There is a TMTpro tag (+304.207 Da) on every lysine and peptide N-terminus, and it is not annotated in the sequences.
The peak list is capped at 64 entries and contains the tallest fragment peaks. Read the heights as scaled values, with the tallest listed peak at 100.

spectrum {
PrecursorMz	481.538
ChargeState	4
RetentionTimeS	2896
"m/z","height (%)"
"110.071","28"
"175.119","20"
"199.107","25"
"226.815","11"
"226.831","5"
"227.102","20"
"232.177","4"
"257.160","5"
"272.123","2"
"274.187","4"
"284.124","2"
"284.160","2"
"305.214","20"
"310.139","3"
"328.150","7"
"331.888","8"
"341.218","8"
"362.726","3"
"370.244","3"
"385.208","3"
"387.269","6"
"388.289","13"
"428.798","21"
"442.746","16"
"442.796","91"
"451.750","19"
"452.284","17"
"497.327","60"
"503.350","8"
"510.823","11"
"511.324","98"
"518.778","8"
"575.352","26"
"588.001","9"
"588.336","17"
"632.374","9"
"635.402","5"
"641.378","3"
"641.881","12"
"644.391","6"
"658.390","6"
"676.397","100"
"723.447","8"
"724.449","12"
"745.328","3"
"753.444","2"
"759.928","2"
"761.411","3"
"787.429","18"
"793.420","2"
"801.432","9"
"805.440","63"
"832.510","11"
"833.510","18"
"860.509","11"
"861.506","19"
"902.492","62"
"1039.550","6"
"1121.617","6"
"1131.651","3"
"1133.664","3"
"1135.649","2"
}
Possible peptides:
#1 FKHPETSTLVR (very high, 99%)
PTMs: only the fixed ones
Backbone bonds with an ion: 9 of 10
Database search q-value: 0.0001
Neutral mass: 1922.123 Da
Stretches of unproven order: S7-T8
Fragment matches:
* 110.071 = immonium H
* 175.119 = y1
* 199.107 = internal PE-CO
* 227.102 = internal PE
* 257.160 = y2-NH3
* 274.187 = y2
* 305.214 = cleaved tag
* 310.139 = internal PET-H2O
* 328.150 = internal PET
* 341.218 = b3+++
* 370.244 = y3-NH3
* 387.269 = y3
* 442.746 = y8-H2O++
* 442.796 = b2++
* 451.750 = y8++
* 452.284 = b1
* 511.324 = b3++
* 575.352 = y5
* 658.390 = y6-H2O
* 676.397 = y6
* 759.928 = b8-H2O++
* 787.429 = y7-H2O
* 805.440 = y7
* 902.492 = y8
* 1039.550 = y9

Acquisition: Proteins were proteolysed with trypsin. MS used: Orbitrap Fusion Lumos.